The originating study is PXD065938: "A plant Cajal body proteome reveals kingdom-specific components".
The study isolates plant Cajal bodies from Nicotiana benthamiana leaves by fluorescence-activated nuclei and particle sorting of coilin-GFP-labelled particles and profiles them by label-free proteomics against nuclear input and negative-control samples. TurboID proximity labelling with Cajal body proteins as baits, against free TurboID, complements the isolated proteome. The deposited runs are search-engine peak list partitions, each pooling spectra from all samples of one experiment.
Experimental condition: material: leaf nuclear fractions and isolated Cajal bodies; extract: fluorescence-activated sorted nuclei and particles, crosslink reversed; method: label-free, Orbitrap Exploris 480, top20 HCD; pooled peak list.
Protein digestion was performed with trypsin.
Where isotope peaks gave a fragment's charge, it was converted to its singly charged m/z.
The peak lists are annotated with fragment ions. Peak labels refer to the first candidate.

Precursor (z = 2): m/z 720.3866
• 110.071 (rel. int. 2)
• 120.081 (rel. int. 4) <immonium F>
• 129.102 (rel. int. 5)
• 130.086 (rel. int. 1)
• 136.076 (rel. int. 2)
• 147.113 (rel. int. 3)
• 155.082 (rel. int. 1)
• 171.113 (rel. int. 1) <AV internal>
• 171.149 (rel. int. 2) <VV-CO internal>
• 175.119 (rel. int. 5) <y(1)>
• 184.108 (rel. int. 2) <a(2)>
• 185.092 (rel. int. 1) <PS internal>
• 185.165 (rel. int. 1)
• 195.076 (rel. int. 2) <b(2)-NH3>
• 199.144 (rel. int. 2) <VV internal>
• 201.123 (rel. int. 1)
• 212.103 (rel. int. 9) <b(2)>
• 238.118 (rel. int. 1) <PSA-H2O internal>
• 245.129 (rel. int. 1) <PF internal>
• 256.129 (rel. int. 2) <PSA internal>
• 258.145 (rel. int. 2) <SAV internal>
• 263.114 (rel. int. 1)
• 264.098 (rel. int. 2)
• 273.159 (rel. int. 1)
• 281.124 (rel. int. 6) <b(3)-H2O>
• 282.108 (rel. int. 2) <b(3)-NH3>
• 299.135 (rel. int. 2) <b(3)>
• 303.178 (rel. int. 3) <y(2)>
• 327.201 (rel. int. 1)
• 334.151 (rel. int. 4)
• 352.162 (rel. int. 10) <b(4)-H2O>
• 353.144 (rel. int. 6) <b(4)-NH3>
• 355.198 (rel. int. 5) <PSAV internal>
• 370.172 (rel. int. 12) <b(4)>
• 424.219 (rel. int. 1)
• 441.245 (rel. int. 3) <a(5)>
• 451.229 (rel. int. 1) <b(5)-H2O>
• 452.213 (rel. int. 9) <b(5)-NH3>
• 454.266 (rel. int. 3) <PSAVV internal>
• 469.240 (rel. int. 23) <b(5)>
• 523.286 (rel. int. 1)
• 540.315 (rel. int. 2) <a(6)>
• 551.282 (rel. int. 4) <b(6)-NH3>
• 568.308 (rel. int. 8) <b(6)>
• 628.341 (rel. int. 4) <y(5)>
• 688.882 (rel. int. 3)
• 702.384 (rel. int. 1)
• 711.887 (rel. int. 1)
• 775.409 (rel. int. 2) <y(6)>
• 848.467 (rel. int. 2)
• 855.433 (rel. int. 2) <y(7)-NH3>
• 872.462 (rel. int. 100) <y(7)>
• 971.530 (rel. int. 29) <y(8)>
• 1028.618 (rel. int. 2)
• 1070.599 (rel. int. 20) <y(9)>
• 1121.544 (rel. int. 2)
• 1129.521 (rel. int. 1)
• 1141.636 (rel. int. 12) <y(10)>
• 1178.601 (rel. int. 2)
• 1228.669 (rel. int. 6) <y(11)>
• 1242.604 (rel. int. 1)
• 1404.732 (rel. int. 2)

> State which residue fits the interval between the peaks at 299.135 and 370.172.
The separation is 71.037, consistent with alanine (A) at residue mass 71.037.

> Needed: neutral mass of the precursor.
From (m/z − 1.00728) × 2 we get 1438.759 Da.

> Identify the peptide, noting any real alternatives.
NPSAVVPFPVEQR (very strong)

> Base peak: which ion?
The annotation at m/z 872.462 is y(7), which stands for the last 7 residues (PFPVEQR), charge 1+.

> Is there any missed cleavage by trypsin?
No.

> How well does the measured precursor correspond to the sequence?
Calc. m/z 720.3857, error +1.2 ppm.